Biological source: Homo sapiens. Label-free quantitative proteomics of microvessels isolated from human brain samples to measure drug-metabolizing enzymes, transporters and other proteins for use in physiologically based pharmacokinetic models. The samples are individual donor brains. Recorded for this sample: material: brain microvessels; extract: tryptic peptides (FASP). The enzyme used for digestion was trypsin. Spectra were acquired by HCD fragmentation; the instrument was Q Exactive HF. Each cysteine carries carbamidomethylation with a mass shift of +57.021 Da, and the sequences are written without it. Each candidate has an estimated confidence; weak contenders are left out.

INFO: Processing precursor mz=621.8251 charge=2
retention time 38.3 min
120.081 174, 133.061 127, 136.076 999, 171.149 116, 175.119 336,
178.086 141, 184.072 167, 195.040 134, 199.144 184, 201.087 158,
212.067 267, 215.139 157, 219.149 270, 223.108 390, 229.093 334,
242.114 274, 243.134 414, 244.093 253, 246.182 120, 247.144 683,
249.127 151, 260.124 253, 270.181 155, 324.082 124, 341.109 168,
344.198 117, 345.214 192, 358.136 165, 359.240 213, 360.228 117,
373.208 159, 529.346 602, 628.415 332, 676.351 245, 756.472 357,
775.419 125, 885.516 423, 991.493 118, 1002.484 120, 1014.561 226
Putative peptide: NNEEQVGLAIR (very strong)
Mods: none | Molecular formula: C51H87N17O19 | Explained intensity: 36% | Precursor neutral mass: 1241.636 Da
Fragment annotation: [(175.119, "y1"), (212.067, "b2-NH3"), (229.093, "b2"), (270.181, "internal VGL"), (341.109, "b3-NH3"), (358.136, "b3"), (359.240, "y3"), (529.346, "y5"), (628.415, "y6"), (756.472, "y7"), (885.516, "y8"), (1014.561, "y9")]